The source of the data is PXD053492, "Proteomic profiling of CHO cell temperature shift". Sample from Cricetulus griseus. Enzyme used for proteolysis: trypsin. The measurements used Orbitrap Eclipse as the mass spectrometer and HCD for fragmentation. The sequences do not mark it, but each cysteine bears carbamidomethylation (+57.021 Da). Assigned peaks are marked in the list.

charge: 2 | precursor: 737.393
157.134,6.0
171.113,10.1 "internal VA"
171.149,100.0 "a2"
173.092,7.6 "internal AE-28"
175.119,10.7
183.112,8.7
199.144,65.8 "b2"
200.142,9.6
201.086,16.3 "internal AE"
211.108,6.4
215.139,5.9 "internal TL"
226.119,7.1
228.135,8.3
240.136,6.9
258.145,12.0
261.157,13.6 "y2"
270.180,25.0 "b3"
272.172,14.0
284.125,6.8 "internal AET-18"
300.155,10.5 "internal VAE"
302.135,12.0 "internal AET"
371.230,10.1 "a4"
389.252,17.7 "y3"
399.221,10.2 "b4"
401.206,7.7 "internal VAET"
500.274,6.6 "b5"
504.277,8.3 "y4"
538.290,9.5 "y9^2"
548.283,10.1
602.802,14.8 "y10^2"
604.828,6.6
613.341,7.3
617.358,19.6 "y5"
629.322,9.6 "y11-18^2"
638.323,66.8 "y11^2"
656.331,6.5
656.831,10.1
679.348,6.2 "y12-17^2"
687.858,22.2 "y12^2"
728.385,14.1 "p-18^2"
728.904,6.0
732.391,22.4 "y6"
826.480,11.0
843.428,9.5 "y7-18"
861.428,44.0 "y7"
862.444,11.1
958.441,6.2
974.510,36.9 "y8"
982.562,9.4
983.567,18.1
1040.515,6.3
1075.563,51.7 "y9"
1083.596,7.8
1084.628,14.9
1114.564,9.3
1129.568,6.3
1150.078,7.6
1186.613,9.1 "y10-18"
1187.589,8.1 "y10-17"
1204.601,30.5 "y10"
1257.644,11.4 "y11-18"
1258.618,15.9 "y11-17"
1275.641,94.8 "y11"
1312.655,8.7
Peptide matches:
#1 VVAETLEDLDKNK (0.99)
Calculated mass: 1472.7722 Da | Share of listed intensity explained: 77% | Cleavages seen: 11 of 12 | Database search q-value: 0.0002 | Precursor neutral mass: 1472.771 Da | Cleavage: one end was not made by the enzyme | Order not shown by the fragments: N12-K13